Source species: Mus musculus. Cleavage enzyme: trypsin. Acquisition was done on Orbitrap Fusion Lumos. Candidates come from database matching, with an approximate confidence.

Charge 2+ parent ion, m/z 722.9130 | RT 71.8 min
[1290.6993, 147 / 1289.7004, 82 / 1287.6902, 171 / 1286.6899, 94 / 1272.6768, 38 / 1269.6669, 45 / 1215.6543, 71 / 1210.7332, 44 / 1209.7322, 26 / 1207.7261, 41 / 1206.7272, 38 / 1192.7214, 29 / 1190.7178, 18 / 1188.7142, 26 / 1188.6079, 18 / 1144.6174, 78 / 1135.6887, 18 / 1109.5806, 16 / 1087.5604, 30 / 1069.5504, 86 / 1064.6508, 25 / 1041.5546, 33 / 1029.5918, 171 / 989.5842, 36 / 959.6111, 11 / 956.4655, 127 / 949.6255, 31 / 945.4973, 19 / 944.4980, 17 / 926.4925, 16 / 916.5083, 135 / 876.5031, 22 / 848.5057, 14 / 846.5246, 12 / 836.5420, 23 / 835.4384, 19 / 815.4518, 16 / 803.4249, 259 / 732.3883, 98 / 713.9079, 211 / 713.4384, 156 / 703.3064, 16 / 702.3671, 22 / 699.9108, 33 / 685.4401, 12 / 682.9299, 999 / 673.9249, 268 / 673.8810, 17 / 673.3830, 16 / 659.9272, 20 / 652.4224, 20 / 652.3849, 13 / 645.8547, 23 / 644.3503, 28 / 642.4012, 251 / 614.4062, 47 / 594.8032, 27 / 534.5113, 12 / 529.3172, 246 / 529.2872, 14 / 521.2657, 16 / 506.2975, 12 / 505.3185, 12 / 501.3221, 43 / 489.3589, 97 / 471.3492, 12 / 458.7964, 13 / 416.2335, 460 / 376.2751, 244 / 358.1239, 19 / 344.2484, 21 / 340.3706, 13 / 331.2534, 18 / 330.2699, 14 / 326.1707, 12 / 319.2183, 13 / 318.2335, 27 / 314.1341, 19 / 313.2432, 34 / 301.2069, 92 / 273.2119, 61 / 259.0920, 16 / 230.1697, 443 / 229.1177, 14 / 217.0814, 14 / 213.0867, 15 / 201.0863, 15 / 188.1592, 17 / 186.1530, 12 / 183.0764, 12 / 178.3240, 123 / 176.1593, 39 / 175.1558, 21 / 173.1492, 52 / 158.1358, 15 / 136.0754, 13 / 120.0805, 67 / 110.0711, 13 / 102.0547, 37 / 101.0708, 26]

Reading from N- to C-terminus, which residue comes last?
Residue: lysine (K).

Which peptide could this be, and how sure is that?
(tmt)-ADLIAY(ph)LK(tmt), 99%

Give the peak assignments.
| m/z | ion |
|---|---|
| 136.08 | Y immonium |
| 229.12 | int DL |
| 230.17 | tag ion |
| 273.21 | a1+ |
| 301.21 | b1+ |
| 376.28 | y1+ |
| 416.23 | b2+ |
| 471.35 | y2-H2O+ |
| 489.36 | y2+ |
| 501.32 | a3+ |
| 529.32 | b3+ |
| 614.41 | a4+ |
| 642.40 | b4+ |
| 673.92 | prec-H3PO4++ |
| 685.44 | a5+ |
| 713.44 | b5+ |
| 713.91 | prec-H2O++ |
| 732.39 | y3+ |
| 803.42 | y4+ |
| 916.51 | y5+ |
| 956.47 | b6+ |
| 1029.59 | y6+ |
| 1041.55 | a7+ |
| 1069.55 | b7+ |
| 1144.62 | y7+ |

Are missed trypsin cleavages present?
None.

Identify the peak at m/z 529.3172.
That's b3+ at m/z 529.3172, in other words the first 3 residues (ADL), charge 1+.

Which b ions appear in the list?
b1, b2, b3, b4, b5, b6 and b7.